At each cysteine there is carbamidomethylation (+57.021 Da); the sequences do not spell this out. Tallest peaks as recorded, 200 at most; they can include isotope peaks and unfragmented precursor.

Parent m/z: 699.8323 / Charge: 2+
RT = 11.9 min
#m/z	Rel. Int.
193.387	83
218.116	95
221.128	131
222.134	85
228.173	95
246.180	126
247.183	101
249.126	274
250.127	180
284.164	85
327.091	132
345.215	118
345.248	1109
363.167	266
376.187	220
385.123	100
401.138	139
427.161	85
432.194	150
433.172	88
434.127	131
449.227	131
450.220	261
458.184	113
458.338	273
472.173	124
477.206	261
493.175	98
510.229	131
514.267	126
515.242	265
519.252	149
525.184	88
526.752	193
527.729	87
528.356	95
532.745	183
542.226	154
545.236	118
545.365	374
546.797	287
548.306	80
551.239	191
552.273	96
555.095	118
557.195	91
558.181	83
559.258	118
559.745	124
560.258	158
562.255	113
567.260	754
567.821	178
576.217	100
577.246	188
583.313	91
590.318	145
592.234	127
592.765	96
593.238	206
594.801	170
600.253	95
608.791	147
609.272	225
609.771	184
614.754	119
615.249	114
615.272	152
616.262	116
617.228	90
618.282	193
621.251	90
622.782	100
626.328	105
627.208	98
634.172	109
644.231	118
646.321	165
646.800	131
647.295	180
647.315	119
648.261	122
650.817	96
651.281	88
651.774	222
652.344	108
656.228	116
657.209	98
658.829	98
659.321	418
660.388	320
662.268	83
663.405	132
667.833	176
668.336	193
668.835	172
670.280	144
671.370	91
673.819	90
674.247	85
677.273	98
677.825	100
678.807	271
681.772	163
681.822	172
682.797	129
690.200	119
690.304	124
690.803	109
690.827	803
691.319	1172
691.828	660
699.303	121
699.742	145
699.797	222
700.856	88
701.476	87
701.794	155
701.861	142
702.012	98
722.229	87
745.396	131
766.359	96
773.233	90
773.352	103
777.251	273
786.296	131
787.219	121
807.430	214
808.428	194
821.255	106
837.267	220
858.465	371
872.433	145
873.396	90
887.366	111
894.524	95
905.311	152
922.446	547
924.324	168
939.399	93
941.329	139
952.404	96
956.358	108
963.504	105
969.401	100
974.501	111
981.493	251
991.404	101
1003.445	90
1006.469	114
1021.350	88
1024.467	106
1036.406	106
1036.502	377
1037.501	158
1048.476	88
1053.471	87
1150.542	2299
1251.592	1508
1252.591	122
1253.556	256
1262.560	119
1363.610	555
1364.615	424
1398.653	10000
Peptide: FTNNDM(+15.99)DSIVVK
How sure: 99%
Modifications: oxidation on M6 | Chemical formula: C59H95N15O22S | Calculated monoisotopic mass: 1397.6497 Da | Mass error: +0.3 ppm | Explained intensity: 54% | Cleavages seen: 10 of 11 | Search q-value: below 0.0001 | Source protein: Vacuolar amino acid transporter 1 (AVT1, P47082) | Residues: 180-191 | Residues the ladder does not order: V11-K12
Explained peaks:
1398.653 p
1150.542 y(10)
1251.592 y(11)
691.319 p-NH3 2+
345.248 y(3)
690.827 p-H2O 2+
567.260 y(10)-NH3 2+
922.446 y(8)
1036.502 y(9)
545.365 y(5)
660.388 y(6)
249.126 b(2)
458.338 y(4)
363.167 b(3)
477.206 b(4)
837.267 b(7)-NH3
807.430 y(7)
808.428 y(7) isotope
668.336 p-CH4SO 2+ isotope
667.833 p-CH4SO 2+
668.835 p-CH4SO 2+ 2nd isotope
1037.501 y(9) isotope
941.329 b(8)
221.128 a(2)
510.229 y(9)-NH3 2+
592.234 b(5)
246.180 y(2)
1252.591 y(11) isotope
1036.406 b(9)-H2O

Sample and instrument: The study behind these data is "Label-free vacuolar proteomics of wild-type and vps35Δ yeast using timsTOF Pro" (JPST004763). The sample was obtained from Saccharomyces cerevisiae. Conditions of this sample: strain: BY4741; material: isolated vacuoles; genotype: wild type; time: stationary phase. Cleavage enzyme: trypsin. Recorded on timsTOF Pro.